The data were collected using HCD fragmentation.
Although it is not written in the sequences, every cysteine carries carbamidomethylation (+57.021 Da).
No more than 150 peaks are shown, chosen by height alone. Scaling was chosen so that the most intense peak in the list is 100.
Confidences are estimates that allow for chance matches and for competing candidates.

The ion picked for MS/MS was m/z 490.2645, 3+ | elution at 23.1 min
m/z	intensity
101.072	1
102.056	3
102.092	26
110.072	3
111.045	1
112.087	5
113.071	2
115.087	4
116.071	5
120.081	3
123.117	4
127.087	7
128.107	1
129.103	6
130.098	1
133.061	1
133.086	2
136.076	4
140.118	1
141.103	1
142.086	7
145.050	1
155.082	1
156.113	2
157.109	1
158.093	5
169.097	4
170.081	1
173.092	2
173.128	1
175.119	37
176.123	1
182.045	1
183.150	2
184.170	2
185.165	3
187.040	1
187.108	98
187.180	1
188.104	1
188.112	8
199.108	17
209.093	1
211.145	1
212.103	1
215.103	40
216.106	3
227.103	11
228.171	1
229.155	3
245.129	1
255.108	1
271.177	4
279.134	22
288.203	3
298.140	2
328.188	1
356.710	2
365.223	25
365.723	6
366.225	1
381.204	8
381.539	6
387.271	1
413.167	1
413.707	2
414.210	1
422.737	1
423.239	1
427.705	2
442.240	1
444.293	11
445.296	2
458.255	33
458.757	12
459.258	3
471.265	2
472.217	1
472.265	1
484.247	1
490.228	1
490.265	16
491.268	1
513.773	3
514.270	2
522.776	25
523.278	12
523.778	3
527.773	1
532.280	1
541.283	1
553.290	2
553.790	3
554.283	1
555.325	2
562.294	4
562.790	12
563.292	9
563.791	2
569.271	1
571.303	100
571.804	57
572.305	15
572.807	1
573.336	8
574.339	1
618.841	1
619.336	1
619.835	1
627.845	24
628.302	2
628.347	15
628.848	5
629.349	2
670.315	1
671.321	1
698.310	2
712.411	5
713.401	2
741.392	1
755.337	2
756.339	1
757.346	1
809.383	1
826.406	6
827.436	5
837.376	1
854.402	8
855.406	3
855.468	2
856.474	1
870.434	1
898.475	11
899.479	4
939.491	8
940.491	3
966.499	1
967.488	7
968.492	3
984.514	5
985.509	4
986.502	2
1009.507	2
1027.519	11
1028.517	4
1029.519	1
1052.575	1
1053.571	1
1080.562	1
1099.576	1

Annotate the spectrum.
175.119 -> y1, 288.203 -> y2, 387.271 -> y3, 444.293 -> y4, 573.336 -> y5, 365.223 -> y6^2+, 422.737 -> y7^2+, 458.255 -> y8^2+, 522.776 -> y9^2+, 571.303 -> y10^2+, 381.204 -> y10^3+, 627.845 -> y11^2+, 215.103 -> b2, 328.188 -> b3, 554.283 -> b5, 157.109 -> y1-18, 158.093 -> y1-17, 271.177 -> y2-17, 555.325 -> y5-18, 712.411 -> y6-17, 356.710 -> y6-17^2+, 827.436 -> y7-17, 898.475 -> y8-17, 1027.519 -> y9-17, 513.773 -> y9-18^2+, 562.294 -> y10-18^2+, 562.790 -> y10-17^2+, 618.841 -> y11-18^2+, 619.336 -> y11-17^2+, 187.108 -> a2, 490.265 -> p^3+, 183.150 -> IP-28 internal, 199.108 -> PE-28 internal, 209.093 -> PE-18 internal, 211.145 -> IP internal, 227.103 -> PE internal, 298.140 -> PEA internal, 413.167 -> PEAD internal, 442.240 -> REGV internal, 472.217 -> EADR internal, 569.271 -> PEADR internal, 698.310 -> PEADRE internal, 102.056 -> Imm-E, 112.087 -> Imm-R-17, 176.123 -> y1 isotope, 188.112 -> a2 isotope, 216.106 -> b2 isotope, 365.723 -> y6^2+ isotope, 366.225 -> y6^2+ 2nd isotope, 381.539 -> y10^3+ isotope, 423.239 -> y7^2+ isotope, 445.296 -> y4 isotope, 458.757 -> y8^2+ isotope, 459.258 -> y8^2+ 2nd isotope, 514.270 -> y9-18^2+ isotope, 523.278 -> y9^2+ isotope, 523.778 -> y9^2+ 2nd isotope, 563.292 -> y10-17^2+ isotope, 563.791 -> y10-17^2+ 2nd isotope, 571.804 -> y10^2+ isotope, 572.305 -> y10^2+ 2nd isotope, 572.807 -> y10^2+ 3rd isotope, 574.339 -> y5 isotope, 619.835 -> y11-17^2+ isotope, 628.347 -> y11^2+ isotope, 628.848 -> y11^2+ 2nd isotope, 629.349 -> y11^2+ 3rd isotope, 899.479 -> y8-17 isotope, 1028.517 -> y9-17 isotope, 1029.519 -> y9-17 2nd isotope

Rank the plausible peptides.
DVIPEADREGVIR (99%)